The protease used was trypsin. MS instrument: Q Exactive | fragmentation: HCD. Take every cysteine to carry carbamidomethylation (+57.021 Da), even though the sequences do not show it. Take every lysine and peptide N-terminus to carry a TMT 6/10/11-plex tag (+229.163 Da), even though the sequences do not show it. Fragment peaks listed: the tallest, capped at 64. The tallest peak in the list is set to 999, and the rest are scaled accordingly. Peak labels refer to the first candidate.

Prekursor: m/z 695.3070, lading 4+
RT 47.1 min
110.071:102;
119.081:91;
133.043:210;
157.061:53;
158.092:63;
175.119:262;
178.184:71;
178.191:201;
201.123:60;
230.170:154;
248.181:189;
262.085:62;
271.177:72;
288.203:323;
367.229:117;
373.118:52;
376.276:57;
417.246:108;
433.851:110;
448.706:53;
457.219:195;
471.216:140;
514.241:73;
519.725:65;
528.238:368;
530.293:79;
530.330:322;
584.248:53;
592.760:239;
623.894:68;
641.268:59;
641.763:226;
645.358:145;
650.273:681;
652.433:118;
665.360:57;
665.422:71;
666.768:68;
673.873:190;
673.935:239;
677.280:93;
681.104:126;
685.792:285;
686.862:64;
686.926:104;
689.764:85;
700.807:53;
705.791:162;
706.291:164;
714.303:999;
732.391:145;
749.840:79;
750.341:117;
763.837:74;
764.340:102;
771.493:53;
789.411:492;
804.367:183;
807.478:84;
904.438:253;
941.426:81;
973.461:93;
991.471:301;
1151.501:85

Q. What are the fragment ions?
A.
175.119: y(1) +R
288.203: y(2) +L
417.246: y(3) +E
530.330: y(4) +L
645.358: y(5) +D
732.391: y(6) +S
789.411: y(7) +G
904.438: y(8) +D
991.471: y(9) +S
1151.501: y(10) +C
367.229: b(1) +H
530.293: b(2) +Y
804.367: b(4) +CN
941.426: b(5) +H
471.216: b(5)^2+
528.238: b(6)^2+ +N
592.760: b(7)^2+ +E
650.273: b(8)^2+ +D
433.851: b(8)^3+
685.792: b(9)^2+ +A
714.303: b(10)^2+ +G
763.837: b(11)^2+ +V
158.092: y(1)-NH3
271.177: y(2)-NH3
973.461: y(9)-H2O
519.725: b(6)-NH3^2+
584.248: b(7)-NH3^2+
641.268: b(8)-H2O^2+
641.763: b(8)-NH3^2+
677.280: b(9)-NH3^2+
705.791: b(10)-NH3^2+
201.123: VT internal
262.085: TC internal
110.071: immonium H
133.043: immonium C(cam)
230.170: cleaved tag
706.291: b(10)-NH3^2+ M+1
764.340: b(11)^2+ M+1

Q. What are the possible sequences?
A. HYCNHNEDAGVTCSDGSDLELR (99%)

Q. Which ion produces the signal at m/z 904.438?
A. At m/z 904.438: y(8), corresponding to the last 8 residues (DGSDLELR), charge 1+.

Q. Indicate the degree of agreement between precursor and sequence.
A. That is an error of +0.6 ppm, since the calculated m/z is 695.3066.